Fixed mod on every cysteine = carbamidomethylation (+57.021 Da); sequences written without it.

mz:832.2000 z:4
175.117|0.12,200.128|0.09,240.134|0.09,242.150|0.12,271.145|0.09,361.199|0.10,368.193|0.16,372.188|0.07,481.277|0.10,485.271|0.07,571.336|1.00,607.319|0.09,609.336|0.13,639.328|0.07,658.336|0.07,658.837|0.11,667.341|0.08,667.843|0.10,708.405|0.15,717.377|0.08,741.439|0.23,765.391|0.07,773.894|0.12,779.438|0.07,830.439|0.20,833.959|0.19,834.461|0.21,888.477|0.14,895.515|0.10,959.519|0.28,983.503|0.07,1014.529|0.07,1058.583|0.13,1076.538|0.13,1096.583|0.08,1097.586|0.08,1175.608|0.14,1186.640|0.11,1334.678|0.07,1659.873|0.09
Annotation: 175.117 [y1], 361.199 [y2], 571.336 [y4], 741.439 [y6], 888.477 [y7], 959.519 [y8], 1058.583 [y9], 1186.640 [y10], 833.959 [y15(2+)], 242.150 [b2], 607.319 [b5], 1076.538 [b10], 1175.608 [b11], 667.341 [b13(2+)], 773.894 [b15(2+)], 1659.873 [b16], 830.439 [b16(2+)], 895.515 [y8-64], 658.336 [b13-18(2+)], 765.391 [b15-17(2+)], 240.134 [internal PAA], 368.193 [internal PAAQ], 372.188 [internal TGVN], 481.277 [internal PAAQL], 609.336 [internal PAAQLQ], 667.843 [b13(2+)+i], 834.461 [y15(2+)+i]
Peptide call: LQVEHPVSEGVTGVNLPAAQLQVAM(ox)GIPLWR (confident)
Precursor mass error: +1.7 ppm
Explained intensity: 80%
Bonds covered: 15 of 30
Source protein: Acetyl-CoA carboxylase ACC1 (ACC1, S8FE00)
Neutral mass: 3324.771 Da
Order taken from the database: L1-Q2, V3-H5, P6-G10, T12-G13, V14-N15, P17-L21, G26-I27, P28-L29

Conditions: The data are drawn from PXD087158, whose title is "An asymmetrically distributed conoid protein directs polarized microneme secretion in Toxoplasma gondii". The biological material was derived from Toxoplasma gondii ME49. Proximity-labelling proteomics in Toxoplasma gondii to map protein neighbourhoods of the inner conoid. CF5-TurboID samples were compared with cytosolic TurboID controls, and N- and C-terminal ICAT TurboID fusions were compared with matching controls, with two to three biological replicates each. The sample: extract: streptavidin enrichment of biotinylated proteins, in-gel tryptic digest. Digestion protease: trypsin.